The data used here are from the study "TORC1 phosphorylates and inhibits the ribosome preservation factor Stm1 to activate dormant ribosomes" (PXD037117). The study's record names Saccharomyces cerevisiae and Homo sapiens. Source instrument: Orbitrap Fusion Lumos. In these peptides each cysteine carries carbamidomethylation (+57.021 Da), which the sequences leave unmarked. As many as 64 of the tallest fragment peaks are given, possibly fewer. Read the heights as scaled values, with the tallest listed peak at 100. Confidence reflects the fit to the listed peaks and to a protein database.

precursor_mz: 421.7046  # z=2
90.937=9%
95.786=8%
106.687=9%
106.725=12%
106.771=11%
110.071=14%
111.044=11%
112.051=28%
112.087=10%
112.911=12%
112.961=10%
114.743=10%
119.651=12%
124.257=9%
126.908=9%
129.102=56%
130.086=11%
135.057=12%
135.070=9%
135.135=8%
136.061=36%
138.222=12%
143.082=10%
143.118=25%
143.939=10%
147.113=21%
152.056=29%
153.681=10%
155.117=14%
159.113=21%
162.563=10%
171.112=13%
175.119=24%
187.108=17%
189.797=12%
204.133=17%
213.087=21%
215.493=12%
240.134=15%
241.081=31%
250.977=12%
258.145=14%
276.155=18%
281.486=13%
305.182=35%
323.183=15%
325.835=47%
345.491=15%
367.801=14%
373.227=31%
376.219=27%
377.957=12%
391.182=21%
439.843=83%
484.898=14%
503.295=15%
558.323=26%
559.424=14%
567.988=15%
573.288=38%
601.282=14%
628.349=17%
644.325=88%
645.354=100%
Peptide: VSS[Phospho]LATGK
Posterior probability: 0.95
Also possible: -
Modifications: phosphorylation on S3
Chemical formula: C32H60N9O15P
Precursor mass error: -0.0 ppm
Explained intensity: 26%
Backbone bonds with an ion: 5 of 7
Precursor neutral mass: 841.395 Da
Residues whose order the peaks leave open: V1-S2, S3-L4
Fragment annotation:
m/z 645.354: y7-H3PO4
m/z 129.102: y1-H2O
m/z 305.182: y3
m/z 376.219: y4
m/z 558.323: y6-H3PO4
m/z 147.113: y1
m/z 159.113: a2
m/z 187.108: b2
m/z 204.133: y2
m/z 323.183: y7-H3PO4++
m/z 130.086: y1-NH3